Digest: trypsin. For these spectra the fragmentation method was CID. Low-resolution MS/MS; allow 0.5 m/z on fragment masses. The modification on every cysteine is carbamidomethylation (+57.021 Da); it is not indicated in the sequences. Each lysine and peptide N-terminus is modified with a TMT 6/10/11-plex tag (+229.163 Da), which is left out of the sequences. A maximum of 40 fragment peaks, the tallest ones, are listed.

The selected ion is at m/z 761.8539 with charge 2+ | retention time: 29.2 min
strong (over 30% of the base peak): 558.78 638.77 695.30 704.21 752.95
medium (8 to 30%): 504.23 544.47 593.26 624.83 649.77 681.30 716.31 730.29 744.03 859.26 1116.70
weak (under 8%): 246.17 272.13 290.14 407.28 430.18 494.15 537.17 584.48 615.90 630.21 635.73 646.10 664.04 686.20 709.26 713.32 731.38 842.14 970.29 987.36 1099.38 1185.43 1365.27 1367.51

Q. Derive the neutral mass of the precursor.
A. 1521.693 Da, found by subtracting 1.00728 from the m/z and multiplying the difference by 2.

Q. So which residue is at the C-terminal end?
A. The residue is aspartate (D).

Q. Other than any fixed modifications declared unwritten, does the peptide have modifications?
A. No reportable modification.

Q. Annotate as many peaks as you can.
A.
407.28,y3 +CLD
664.04,y5 +QE
544.47,b3 +RAS
730.29,b5 +GE
859.26,b6 +E
430.18,b6(2+)
987.36,b7 +Q
494.15,b7(2+)
1116.70,b8 +E
558.78,b8(2+)
638.77,b9(2+) +C
695.30,b10(2+) +L
646.10,y5-H2O
584.48,b4-NH3
713.32,b5-NH3
842.14,b6-NH3
970.29,b7-NH3
1099.38,b8-NH3
752.95,prec-H2O(2+)
731.38,b5 isotope

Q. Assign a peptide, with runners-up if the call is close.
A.
1) RASGEEQECLD (99%)